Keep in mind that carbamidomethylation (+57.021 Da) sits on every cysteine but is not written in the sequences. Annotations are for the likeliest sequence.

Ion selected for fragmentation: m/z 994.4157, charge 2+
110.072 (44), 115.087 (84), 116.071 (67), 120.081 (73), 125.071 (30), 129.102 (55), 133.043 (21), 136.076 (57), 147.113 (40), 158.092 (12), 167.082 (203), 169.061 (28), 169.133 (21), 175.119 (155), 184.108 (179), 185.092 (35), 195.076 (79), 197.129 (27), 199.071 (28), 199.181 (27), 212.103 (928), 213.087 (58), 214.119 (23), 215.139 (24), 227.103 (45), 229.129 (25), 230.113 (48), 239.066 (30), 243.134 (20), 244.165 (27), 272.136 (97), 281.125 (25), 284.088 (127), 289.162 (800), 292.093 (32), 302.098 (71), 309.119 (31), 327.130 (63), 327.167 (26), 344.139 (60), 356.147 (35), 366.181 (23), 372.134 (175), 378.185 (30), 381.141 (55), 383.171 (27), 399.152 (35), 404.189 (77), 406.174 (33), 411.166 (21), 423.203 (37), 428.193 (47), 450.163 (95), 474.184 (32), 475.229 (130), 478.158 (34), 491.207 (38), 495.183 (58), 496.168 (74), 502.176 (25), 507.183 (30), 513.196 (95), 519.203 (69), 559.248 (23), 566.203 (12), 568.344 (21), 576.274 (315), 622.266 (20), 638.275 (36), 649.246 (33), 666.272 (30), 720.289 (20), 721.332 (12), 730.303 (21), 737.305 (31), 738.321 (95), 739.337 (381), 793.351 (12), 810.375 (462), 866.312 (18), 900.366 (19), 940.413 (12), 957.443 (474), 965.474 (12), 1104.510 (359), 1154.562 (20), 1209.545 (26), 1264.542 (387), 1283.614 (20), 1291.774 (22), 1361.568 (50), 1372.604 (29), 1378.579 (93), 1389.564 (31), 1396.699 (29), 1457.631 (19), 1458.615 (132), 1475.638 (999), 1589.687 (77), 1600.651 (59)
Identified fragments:
175.119: y1
289.162: y2
404.189: y3
475.229: y4
576.274: y5
739.337: y6
810.375: y7
957.443: y8
1104.510: y9
1264.542: y10
1378.579: y11
1475.638: y12
738.321: y12²⁺
1589.687: y13
302.098: b3
399.152: b4
513.196: b5
158.092: y1-NH3
272.136: y2-NH3
559.248: y5-NH3
721.332: y6-H2O
793.351: y7-NH3
940.413: y8-NH3
1361.568: y11-NH3
1457.631: y12-H2O
1458.615: y12-NH3
169.061: b2-H2O
284.088: b3-H2O
381.141: b4-H2O
495.183: b5-H2O
496.168: b5-NH3
866.312: b8-H2O
184.108: int. PN-CO
185.092: int. DP-CO
212.103: int. PN
213.087: int. DP
327.130: int. DPN
366.181: int. FFA
372.134: int. PNC
519.203: int. PNCF
666.272: int. PNCFF
730.303: int. PNPNCF
737.305: int. PNCFFA
120.081: immonium F
133.043: immonium C(cam)
136.076: immonium Y
Suggested sequence: EGDPNPNCFFAYTADNR 99%
PTMs: only the fixed ones; Calculated monoisotopic mass: 1986.8166 Da; Matched intensity: 79%; Cleavages seen: 14 of 16; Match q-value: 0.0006; Residues whose order the peaks leave open: E1-D3

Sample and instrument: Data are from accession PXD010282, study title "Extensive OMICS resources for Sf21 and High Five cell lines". The study's record names Spodoptera frugiperda and Trichoplusia ni. Proteins were digested with trypsin. Fragment peaks have been charge-reduced to 1+ wherever their charge could be determined.